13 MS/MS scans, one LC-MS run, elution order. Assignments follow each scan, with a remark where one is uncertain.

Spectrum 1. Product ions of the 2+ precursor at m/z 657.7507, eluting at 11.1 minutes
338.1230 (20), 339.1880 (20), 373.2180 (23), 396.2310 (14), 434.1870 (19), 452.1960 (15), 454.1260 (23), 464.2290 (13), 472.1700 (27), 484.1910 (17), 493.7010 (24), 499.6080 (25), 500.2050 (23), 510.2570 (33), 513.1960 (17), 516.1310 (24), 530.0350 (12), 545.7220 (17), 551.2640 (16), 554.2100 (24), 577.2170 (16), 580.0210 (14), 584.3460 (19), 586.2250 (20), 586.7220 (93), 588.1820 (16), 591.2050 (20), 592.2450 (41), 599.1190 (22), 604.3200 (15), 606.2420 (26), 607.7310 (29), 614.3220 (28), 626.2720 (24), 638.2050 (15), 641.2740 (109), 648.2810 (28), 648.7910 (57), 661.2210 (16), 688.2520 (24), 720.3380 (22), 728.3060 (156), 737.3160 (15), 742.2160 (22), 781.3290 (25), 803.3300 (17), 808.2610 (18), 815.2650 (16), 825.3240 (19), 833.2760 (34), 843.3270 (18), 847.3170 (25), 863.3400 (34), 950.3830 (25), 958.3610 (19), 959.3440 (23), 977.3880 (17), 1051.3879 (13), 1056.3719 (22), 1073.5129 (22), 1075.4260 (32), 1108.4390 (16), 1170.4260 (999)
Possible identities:
- GSPDDN[Deamidated]SMGDYR	likely
Annotated peaks:
mz,ion
728.3060,y6
641.2740,y5
472.1700,b5
825.3240,y7-H2O
958.3610,y8
843.3270,y7
577.2170,y10-NH3^2+

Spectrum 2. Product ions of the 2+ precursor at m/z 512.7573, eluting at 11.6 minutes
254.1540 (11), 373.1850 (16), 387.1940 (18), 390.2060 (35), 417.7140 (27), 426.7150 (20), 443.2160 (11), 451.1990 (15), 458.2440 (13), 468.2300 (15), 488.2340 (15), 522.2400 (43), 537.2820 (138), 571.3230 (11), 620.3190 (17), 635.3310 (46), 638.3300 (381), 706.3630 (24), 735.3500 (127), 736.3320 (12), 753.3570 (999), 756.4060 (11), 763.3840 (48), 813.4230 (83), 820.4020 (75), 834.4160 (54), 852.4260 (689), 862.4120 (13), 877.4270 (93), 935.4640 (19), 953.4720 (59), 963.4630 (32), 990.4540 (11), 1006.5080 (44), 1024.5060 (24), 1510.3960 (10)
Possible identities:
- ATVDTFNTR	near certain
Explained intensity: 82%; Cleavages seen: 6 of 8
Annotated peaks:
mz,ion
753.3570,y6
852.4260,y7
638.3300,y5
537.2820,y4
735.3500,y6-H2O
953.4720,y8
834.4160,y7-H2O
390.2060,y3
417.7140,y7-H2O^2+
1024.5060,p
426.7150,y7^2+
935.4640,y8-H2O
387.1940,b4
620.3190,y5-H2O
373.1850,y3-NH3
488.2340,b5
468.2300,y8-H2O^2+
736.3320,y6-NH3
254.1540,b3-H2O

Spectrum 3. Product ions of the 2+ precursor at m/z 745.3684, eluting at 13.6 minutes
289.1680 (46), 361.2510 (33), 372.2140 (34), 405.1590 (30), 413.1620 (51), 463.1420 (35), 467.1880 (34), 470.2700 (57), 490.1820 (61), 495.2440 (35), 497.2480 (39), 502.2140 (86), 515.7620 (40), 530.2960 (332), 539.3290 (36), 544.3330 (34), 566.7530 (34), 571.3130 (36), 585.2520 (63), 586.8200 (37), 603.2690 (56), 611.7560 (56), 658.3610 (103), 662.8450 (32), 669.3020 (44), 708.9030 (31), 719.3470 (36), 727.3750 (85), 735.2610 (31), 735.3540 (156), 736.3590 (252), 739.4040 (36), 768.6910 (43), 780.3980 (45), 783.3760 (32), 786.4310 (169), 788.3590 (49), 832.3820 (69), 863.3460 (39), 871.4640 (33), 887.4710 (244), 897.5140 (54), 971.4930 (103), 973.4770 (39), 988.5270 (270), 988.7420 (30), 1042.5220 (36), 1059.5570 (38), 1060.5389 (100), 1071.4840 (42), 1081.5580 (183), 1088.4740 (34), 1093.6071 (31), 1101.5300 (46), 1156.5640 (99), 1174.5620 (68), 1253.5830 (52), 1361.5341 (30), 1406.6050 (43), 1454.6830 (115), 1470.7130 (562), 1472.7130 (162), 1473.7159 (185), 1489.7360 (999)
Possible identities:
- SDLDATTQQQLNR	near certain
Explained intensity: 50%; Cleavages seen: 8 of 12; Taxon: Phytophthora nicotianae
Annotated peaks:
mz,ion
1489.7360,p
530.2960,y4
988.5270,y8
736.3590,p-H2O^2+
887.4710,y7
786.4310,y6
971.4930,y8-NH3
658.3610,y5
1156.5640,y10-H2O
502.2140,b5
832.3820,b8
1174.5620,y10
585.2520,b6-H2O
603.2690,b6
413.1620,b4-H2O
1059.5570,y9
1042.5220,y9-NH3
1088.4740,b10

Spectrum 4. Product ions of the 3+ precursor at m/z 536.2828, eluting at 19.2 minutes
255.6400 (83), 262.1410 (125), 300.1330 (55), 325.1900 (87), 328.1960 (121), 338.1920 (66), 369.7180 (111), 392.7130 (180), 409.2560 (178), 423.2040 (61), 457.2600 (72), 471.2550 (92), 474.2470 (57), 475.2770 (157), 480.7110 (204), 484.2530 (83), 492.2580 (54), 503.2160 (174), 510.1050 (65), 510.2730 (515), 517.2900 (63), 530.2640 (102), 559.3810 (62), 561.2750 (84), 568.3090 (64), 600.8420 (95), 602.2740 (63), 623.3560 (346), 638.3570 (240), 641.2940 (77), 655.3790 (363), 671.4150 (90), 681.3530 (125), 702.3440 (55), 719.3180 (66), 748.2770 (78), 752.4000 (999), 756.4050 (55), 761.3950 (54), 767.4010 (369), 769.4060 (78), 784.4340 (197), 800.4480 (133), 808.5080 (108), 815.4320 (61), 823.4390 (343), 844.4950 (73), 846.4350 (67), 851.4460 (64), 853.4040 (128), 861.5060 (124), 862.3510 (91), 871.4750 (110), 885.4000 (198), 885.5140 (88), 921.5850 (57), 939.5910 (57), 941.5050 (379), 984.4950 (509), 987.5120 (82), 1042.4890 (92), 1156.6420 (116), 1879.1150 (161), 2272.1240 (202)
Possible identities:
- QAK[Methyl]LEAEAEITAYR	long shot
- QAKLE[Methyl]AEAEITAYR	long shot
Annotated peaks, taking the likeliest candidate:
mz,ion
752.4000,y6
510.2730,y4
984.4950,b9
767.4010,b7-NH3
655.3790,b6
623.3560,y5
823.4390,y7
638.3570,b6-NH3
784.4340,b7
392.7130,b7^2+
328.1960,b6^2+
325.1900,b3-NH3
255.6400,y4^2+
492.2580,y4-H2O

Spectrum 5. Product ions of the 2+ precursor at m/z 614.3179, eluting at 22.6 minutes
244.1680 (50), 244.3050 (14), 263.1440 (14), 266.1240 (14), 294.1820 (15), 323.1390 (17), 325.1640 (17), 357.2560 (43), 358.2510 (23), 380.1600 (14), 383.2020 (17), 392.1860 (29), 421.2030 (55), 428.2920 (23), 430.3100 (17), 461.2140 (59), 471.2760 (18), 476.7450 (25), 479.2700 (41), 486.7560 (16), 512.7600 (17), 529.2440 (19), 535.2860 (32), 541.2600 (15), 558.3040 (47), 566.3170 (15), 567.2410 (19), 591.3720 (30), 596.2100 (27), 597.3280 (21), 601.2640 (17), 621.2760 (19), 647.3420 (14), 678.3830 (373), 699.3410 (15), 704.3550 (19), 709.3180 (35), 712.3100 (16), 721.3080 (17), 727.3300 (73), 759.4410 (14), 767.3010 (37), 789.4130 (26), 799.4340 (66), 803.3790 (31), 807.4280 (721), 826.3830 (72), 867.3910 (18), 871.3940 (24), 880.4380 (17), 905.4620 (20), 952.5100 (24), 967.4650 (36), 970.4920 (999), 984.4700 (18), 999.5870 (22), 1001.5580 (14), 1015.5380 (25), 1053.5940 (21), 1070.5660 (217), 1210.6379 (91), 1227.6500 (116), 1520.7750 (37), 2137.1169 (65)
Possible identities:
- ASVYESYALPK	near certain
Explained intensity: 59%; Cleavages seen: 7 of 10; Taxon: Phytophthora nicotianae
Annotated peaks:
mz,ion
970.4920,y8
807.4280,y7
678.3830,y6
421.2030,b4
244.1680,y2
357.2560,y3
535.2860,y9^2+
392.1860,int(VYE)
789.4130,y7-H2O
476.7450,y8-H2O^2+
871.3940,b8
428.2920,y4
984.4700,b9

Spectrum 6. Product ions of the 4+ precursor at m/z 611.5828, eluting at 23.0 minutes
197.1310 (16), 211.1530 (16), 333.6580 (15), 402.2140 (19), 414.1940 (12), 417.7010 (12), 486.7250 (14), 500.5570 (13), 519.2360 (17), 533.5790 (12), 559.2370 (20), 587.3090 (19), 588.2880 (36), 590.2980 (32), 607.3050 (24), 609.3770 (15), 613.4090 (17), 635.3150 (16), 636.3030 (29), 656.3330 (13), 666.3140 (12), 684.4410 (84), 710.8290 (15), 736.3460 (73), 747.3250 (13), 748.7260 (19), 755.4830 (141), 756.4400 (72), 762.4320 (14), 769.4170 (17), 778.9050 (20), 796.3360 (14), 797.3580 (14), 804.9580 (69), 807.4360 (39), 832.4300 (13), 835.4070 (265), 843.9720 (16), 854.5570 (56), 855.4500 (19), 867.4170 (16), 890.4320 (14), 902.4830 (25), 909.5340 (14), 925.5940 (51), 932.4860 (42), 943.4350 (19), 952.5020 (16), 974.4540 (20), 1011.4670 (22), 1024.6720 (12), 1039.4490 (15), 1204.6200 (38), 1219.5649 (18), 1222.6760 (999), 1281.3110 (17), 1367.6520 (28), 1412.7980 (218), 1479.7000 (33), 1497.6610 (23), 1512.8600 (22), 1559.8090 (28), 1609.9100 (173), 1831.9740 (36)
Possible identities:
- AQAQHAEVPVSADDVAVAAIKPQK	very likely
Explained intensity: 36%; Cleavages seen: 12 of 23; Taxon: Phytophthora nicotianae
Annotated peaks:
mz,ion
835.4070,b8
1412.7980,y14
755.4830,y7
684.4410,y6
736.3460,b7
756.4400,y15^2+
804.9580,y16^2+
854.5570,y8
925.5940,y9
932.4860,b9
607.3050,b6
748.7260,y22^3+
613.4090,y5
519.2360,b5-NH3
1024.6720,y10

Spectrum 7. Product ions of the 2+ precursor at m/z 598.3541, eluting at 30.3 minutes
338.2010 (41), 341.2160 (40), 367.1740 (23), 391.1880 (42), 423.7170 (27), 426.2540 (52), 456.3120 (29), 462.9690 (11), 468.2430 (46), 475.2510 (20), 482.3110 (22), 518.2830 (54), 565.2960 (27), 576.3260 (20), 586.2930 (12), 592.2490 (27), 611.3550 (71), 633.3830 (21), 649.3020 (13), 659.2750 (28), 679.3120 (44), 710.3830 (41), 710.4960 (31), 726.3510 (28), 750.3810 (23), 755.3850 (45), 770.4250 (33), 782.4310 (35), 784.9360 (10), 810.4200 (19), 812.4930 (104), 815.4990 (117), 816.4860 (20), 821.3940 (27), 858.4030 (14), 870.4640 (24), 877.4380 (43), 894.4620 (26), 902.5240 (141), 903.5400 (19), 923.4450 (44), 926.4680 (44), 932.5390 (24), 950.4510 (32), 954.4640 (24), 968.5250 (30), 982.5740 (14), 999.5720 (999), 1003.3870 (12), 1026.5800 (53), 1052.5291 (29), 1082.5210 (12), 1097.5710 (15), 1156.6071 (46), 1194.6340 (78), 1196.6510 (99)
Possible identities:
- PVPSALIELEK	long shot
Annotated peaks:
mz,ion
999.5720,y9
902.5240,y8
815.4990,y7
518.2830,y4

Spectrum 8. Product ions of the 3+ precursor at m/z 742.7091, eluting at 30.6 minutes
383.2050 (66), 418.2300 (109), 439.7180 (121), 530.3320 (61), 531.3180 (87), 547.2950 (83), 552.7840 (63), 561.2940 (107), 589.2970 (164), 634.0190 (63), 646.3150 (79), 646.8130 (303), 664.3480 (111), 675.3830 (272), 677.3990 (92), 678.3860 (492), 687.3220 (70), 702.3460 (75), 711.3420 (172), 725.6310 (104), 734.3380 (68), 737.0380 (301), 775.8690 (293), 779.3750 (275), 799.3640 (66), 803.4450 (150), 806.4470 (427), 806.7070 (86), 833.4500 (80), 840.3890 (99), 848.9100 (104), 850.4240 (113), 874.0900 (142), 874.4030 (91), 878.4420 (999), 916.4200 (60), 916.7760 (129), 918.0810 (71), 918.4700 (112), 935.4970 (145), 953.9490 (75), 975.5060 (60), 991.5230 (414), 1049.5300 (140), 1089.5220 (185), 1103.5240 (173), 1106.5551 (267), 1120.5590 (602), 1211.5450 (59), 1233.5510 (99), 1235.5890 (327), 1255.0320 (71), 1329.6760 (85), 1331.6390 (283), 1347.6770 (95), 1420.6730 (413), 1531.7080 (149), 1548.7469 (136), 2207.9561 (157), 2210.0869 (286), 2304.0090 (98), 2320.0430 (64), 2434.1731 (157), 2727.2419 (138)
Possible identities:
- RVDYMPLGNGALAGNSFGLDR via the M+3 peak	toss-up
Annotated peaks:
mz,ion
1120.5590,y11
646.8130,y13^2+ 13C
1331.6390,y14-NH3
1103.5240,b10
589.2970,y12^2+
1049.5300,y10
646.3150,y13^2+

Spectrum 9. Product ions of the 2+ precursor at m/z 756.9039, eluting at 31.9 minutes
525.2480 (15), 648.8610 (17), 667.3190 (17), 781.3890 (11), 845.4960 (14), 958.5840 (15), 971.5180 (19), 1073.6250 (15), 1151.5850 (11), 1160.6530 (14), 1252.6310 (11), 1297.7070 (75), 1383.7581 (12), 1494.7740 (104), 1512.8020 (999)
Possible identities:
- TNHSN[Deamidated]ILEEILTK	very likely
Explained intensity: 85%; Cleavages seen: 6 of 12; Taxon: Phytophthora nicotianae
Annotated peaks:
mz,ion
1512.8020,p
1297.7070,y11
1073.6250,y9
958.5840,y8
845.4960,y7
1160.6530,y10
781.3890,b7

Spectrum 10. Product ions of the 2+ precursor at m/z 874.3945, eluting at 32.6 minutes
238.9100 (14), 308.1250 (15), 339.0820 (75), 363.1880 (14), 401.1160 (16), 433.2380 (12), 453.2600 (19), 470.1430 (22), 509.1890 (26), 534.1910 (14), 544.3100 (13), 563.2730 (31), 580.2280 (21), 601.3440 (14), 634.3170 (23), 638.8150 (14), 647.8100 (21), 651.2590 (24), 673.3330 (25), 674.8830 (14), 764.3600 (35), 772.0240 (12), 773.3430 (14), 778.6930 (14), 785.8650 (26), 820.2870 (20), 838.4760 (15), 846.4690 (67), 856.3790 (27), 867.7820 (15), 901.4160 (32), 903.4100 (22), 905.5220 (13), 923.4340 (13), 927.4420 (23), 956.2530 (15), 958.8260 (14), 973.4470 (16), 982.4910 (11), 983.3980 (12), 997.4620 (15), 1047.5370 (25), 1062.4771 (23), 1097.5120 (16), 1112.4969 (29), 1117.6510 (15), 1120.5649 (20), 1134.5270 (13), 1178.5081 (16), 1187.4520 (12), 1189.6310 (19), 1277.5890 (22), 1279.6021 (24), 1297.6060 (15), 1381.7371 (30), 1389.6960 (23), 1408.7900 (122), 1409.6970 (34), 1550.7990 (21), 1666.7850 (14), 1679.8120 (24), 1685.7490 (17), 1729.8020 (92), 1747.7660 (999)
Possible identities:
- YGSYTGFAHLAAGLC[Carbamidomethyl]C[Carbamidomethyl]	likely
Annotated peaks:
mz,ion
1747.7660,p
339.0820,y2
764.3600,y7
1409.6970,b14
901.4160,y8
509.1890,y4
651.2590,y6
1277.5890,y12
580.2280,y5
1097.5120,b10
308.1250,b3

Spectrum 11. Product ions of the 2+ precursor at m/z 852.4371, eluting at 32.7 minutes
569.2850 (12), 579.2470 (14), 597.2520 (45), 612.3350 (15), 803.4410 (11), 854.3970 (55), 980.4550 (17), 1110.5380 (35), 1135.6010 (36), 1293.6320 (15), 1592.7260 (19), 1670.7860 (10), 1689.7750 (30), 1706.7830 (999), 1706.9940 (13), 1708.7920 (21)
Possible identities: unidentified

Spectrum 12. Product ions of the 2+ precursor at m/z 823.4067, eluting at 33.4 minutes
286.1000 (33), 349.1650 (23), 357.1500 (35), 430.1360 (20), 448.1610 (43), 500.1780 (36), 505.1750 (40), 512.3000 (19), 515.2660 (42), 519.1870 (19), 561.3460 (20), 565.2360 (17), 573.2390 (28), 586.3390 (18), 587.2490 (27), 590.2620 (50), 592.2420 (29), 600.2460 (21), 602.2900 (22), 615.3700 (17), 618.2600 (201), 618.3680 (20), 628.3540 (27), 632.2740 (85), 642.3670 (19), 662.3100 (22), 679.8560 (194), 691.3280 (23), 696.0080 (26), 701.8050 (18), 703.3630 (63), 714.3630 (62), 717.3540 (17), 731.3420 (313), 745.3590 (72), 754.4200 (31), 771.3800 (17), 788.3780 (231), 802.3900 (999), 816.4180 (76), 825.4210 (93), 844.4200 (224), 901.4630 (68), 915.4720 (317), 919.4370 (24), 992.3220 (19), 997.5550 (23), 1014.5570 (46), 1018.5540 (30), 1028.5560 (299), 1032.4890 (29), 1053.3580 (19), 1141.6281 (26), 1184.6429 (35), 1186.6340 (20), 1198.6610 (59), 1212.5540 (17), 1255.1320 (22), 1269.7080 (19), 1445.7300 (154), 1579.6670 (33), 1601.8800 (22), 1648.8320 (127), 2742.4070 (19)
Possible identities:
- DTC[Carbamidomethyl]AGLLIPLNEC[Carbamidomethyl]R[Methyl]	toss-up
- DTC[Carbamidomethyl]AGLLIPLNE[Methyl]C[Carbamidomethyl]R	long shot
Taxon: Phytophthora nicotianae
Annotated peaks, taking the likeliest candidate:
mz,ion
802.3900,y6
915.4720,y7
731.3420,b7
1028.5560,y8
844.4200,b8
618.2600,b6
1198.6610,y10
590.2620,a6
505.1750,b5
592.2420,y4
1141.6281,y9
349.1650,y2
600.2460,b6-H2O
430.1360,b4-H2O
1269.7080,y11

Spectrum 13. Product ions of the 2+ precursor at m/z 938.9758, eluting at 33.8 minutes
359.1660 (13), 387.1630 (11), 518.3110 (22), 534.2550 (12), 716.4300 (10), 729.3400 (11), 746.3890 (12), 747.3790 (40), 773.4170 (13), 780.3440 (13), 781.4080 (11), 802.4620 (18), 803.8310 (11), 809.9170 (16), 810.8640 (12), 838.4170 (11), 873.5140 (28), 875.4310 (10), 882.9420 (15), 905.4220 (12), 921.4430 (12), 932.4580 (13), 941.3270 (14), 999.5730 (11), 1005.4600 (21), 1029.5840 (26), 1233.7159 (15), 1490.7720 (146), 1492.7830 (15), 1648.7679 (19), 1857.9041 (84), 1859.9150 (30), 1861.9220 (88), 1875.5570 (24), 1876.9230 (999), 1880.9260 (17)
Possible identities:
- NSGGAPC[Carbamidomethyl]GFGVANAVVLMR	very likely
Explained intensity: 71%; Cleavages seen: 8 of 18
Annotated peaks:
mz,ion
1876.9230,p
1490.7720,y14
873.5140,y8
1029.5840,y10
518.3110,y4
802.4620,y7
809.9170,y16^2+
359.1660,a5
838.4170,y17^2+
781.4080,y15^2+
387.1630,b5

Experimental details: The sample comes from Phytophthora nicotianae. Sample details: material: zoospore flagella membrane fraction; time: zoospore stage; medium: V8 liquid medium, then 2% water agar for 7 days, zoospores released in water; extract: membrane-enriched (Mem-PER), SDS-PAGE gel band in-gel tryptic digest. For digestion, trypsin was used. The instrument in this experiment was timsTOF Pro.